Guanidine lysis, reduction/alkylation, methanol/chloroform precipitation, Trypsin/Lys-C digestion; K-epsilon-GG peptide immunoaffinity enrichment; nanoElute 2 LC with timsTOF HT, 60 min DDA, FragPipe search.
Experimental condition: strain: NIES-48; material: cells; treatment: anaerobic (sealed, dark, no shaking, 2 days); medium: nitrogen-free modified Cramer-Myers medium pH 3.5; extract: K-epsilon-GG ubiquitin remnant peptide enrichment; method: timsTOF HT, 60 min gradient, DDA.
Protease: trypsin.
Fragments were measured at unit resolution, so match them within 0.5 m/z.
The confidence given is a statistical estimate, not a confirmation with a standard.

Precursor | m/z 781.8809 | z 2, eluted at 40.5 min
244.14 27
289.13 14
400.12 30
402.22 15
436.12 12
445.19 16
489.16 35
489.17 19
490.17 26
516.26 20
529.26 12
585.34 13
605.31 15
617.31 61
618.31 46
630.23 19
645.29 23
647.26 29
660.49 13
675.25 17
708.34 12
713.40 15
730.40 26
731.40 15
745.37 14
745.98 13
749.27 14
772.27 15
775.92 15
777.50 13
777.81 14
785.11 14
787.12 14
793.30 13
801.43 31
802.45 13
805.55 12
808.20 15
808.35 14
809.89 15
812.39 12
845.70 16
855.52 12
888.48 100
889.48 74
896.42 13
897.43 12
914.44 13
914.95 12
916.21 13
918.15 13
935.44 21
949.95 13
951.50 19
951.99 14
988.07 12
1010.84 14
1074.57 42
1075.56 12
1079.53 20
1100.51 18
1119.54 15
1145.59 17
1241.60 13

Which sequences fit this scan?
DSSQAWSALTNLNR (confidence 99%)

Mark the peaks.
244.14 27 none
289.13 14 y2
400.12 30 b4-H2O
402.22 15 y3
436.12 12 none
445.19 16 none
489.16 35 b5
489.17 19 none
490.17 26 none
516.26 20 y4
529.26 12 none
585.34 13 none
605.31 15 none
617.31 61 y5
618.31 46 none
630.23 19 none
645.29 23 none
647.26 29 a6
660.49 13 none
675.25 17 b6
708.34 12 none
713.40 15 y6-NH3
730.40 26 y6
731.40 15 y6 13C
745.37 14 none
745.98 13 none
749.27 14 none
772.27 15 none
775.92 15 none
777.50 13 none
777.81 14 none
785.11 14 none
787.12 14 none
793.30 13 none
801.43 31 y7
802.45 13 y7 13C
805.55 12 none
808.20 15 none
808.35 14 none
809.89 15 none
812.39 12 none
845.70 16 none
855.52 12 none
888.48 100 y8
889.48 74 none
896.42 13 none
897.43 12 none
914.44 13 none
914.95 12 none
916.21 13 none
918.15 13 none
935.44 21 none
949.95 13 none
951.50 19 none
951.99 14 none
988.07 12 none
1010.84 14 none
1074.57 42 y9
1075.56 12 y9 13C
1079.53 20 none
1100.51 18 none
1119.54 15 none
1145.59 17 y10
1241.60 13 none